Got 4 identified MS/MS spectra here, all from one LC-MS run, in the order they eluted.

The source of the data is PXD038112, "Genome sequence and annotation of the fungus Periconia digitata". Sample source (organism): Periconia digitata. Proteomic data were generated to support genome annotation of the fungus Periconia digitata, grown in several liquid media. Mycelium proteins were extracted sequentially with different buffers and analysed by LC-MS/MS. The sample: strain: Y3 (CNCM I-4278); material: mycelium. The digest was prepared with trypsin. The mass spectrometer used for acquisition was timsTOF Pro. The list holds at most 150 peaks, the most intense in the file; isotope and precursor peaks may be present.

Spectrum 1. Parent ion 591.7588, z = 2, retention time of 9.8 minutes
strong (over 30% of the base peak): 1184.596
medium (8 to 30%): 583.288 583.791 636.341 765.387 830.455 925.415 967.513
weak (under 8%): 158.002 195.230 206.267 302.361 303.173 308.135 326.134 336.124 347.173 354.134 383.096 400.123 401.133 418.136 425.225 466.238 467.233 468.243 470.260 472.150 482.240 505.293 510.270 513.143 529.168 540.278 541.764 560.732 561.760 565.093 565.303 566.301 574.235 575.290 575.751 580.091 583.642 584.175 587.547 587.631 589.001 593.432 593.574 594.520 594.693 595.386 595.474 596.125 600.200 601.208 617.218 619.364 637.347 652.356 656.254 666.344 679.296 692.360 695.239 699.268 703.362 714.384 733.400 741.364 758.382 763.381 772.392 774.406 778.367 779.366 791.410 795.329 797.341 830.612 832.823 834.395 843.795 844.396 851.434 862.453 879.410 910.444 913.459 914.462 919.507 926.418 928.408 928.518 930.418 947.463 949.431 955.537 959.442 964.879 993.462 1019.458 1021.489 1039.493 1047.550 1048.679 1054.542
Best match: EQC[+57.0215]EAVYQR
Match confidence: probable, 90%
Modifications: carbamidomethylation on C3 | Elemental formula: C48H75N15O18S | Calculated mass: 1181.5135 Da
Fragment assignments: 303.173 y2, 400.123 b3-H2O, 418.136 b3, 466.238 y3, 529.168 b4-H2O, 565.303 y4, 566.301 y4 isotope, 600.200 b5-H2O, 636.341 y5, 637.347 y5 isotope, 699.268 b6-H2O, 765.387 y6, 925.415 y7, 926.418 y7 isotope

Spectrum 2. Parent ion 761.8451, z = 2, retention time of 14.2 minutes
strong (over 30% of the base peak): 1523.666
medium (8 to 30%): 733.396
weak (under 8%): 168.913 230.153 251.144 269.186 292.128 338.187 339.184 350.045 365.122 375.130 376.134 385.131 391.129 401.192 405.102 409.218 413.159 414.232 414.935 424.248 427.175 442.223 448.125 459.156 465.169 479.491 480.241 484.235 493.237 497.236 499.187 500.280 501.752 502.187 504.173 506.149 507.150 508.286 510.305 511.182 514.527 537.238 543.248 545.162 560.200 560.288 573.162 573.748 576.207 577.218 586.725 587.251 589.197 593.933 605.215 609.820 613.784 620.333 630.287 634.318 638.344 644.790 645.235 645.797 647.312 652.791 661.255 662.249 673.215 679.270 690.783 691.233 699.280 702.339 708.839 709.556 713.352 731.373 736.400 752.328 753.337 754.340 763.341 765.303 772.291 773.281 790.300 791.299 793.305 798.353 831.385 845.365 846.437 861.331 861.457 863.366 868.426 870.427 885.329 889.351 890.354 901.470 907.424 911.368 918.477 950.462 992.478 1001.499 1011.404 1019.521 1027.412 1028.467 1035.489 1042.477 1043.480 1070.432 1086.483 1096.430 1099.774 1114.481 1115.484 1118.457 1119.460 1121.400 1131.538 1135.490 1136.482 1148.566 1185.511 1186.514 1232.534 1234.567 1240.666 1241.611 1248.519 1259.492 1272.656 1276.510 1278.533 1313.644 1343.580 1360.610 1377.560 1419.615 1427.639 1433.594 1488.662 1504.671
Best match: VDC[+57.0215]ETGQPQVAYR
Match confidence: probable, 90%
Modifications: carbamidomethylation on C3 | Elemental formula: C63H99N19O23S | Calculated mass: 1521.6882 Da
Fragment assignments: 375.130 b3, 376.134 b3 isotope, 391.129 int. C[+57.0215]ET, 409.218 y3, 501.752 y9-NH3^2, 504.173 b4, 506.149 int. DC[+57.0215]ET, 507.150 int. DC[+57.0215]ET isotope, 508.286 y4, 605.215 b5, 645.797 y11-H2O^2, 662.249 b6, 733.396 y6, 753.337 precursor-NH3^2, 772.291 b7-H2O, 773.281 b7-NH3, 790.300 b7, 791.299 b7 isotope, 861.457 y7, 918.477 y8, 1019.521 y9, 1086.483 a10, 1114.481 b10, 1115.484 b10 isotope, 1131.538 y10-NH3, 1148.566 y10, 1185.511 b11, 1186.514 b11 isotope

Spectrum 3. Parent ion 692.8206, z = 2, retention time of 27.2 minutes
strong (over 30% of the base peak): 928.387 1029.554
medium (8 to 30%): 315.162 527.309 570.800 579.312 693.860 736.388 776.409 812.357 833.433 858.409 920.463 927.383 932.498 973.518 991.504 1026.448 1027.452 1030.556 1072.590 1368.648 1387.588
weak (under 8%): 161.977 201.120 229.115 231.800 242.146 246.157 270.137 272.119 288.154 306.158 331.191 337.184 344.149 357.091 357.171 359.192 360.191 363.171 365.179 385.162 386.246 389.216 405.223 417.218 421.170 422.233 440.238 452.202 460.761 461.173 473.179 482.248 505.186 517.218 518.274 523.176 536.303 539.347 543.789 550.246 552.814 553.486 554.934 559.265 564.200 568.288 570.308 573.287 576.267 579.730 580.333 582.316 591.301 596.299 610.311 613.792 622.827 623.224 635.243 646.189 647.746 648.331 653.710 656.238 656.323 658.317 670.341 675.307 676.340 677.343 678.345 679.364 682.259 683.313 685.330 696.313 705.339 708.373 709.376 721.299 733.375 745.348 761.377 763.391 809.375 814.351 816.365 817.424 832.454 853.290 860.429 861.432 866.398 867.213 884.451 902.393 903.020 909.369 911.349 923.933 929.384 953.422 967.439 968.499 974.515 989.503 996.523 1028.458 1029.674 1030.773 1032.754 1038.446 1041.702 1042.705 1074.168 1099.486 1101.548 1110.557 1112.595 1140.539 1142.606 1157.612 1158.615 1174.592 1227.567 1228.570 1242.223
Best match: ASSLVDEDYVMR
Match confidence: probable, 90%
Modifications: none | Elemental formula: C58H93N15O22S | Calculated mass: 1383.6340 Da
Fragment assignments: 306.158 y2, 359.192 b4, 405.223 y3, 568.288 y4, 573.287 b6, 613.792 y10^2, 683.313 y5, 812.357 y6, 909.369 y7-H2O, 927.383 y7, 1026.448 y8

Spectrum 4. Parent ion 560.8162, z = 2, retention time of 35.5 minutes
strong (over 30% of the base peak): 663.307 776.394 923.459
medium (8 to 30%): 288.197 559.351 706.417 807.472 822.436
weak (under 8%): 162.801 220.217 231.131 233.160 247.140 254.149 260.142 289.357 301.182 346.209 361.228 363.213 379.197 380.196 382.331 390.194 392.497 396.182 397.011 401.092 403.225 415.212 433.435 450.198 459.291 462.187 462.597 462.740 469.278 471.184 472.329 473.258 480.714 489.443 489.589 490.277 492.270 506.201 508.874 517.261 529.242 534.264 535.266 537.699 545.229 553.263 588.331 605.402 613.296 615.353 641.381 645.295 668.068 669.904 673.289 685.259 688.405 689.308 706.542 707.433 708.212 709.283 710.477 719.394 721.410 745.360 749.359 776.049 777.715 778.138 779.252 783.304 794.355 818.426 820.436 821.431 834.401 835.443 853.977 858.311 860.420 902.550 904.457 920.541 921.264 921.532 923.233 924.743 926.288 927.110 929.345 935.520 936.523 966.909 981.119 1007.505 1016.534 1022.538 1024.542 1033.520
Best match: EALTFSALLR
Match confidence: probable, 90%
Modifications: none | Elemental formula: C51H85N13O15 | Calculated mass: 1119.6288 Da
Fragment assignments: 288.197 y2, 415.212 b4, 472.329 y4, 688.405 y6-H2O, 706.417 y6, 807.472 y7, 902.550 y8-H2O, 920.541 y8